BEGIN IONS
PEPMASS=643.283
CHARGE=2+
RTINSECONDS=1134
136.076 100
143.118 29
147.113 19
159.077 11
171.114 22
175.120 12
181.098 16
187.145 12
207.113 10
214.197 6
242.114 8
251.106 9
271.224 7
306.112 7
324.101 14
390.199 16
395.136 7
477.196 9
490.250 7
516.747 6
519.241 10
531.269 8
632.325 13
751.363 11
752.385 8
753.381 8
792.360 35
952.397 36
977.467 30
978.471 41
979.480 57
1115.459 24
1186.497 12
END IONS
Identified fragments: 136.076 imm Y, 143.118 a2, 147.113 y1, 171.114 b2, 324.101 internal YC(cam), 390.199 y3, 519.241 y4, 632.325 y5, 792.360 y6, 952.397 y7, 1115.459 y8, 1186.497 y9
Possible identities:
  VAYC(cam)C(cam)IENEK	99%
Formula: C53H84N14O19S2; Calculated mass: 1284.5479 Da; Intensity explained: 53%; Precursor neutral mass: 1284.551 Da; Residues the ladder does not order: N8-E9

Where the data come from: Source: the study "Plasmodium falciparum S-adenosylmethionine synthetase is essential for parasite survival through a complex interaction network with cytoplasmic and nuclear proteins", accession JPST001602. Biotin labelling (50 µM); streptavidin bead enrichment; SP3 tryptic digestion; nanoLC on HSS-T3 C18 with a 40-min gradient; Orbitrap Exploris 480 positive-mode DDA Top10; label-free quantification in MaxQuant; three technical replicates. The sample: organism: Plasmodium falciparum; strain: NF54; extract: streptavidin pull-down of biotinylated proteins; method: nanoLC-MS/MS Orbitrap Exploris 480 DDA positive mode. Proteolytic enzyme: trypsin. The spectra were recorded with HCD fragmentation.